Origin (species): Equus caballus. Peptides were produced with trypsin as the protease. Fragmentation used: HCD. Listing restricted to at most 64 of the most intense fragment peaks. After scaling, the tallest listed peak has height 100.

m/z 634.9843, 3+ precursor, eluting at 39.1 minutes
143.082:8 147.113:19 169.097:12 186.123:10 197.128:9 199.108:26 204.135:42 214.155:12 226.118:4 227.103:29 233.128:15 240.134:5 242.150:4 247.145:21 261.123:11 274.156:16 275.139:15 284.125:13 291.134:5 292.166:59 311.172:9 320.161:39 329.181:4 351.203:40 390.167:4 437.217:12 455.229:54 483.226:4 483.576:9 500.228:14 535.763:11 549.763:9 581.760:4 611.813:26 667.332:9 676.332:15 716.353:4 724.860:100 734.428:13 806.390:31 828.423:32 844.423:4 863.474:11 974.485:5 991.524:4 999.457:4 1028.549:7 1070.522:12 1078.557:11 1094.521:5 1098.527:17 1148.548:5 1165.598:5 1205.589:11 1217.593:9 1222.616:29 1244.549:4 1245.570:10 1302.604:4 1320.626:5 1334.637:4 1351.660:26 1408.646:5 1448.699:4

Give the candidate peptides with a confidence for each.
YKYPEGSSQERQVFGK
Posterior probability: 99%
Runners-up: none

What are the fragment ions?
147.113  y1
204.135  y2
351.203  y3
734.428  y6
863.474  y7
991.524  y8
1078.557  y9
1165.598  y10
1222.616  y11
611.813  y11 2+
1351.660  y12
676.332  y12 2+
724.860  y13 2+
483.576  y13 3+
806.390  y14 2+
292.166  b2
455.229  b3
186.123  y2-H2O
1205.589  y11-NH3
1334.637  y12-NH3
667.332  y12-H2O 2+
716.353  y13-NH3 2+
274.156  b2-H2O
275.139  b2-NH3
437.217  b3-H2O
199.108  int. PE-CO
227.103  int. PE
233.128  int. YP-CO
247.145  int. VF
261.123  int. YP
284.125  int. PEG
390.167  int. YPE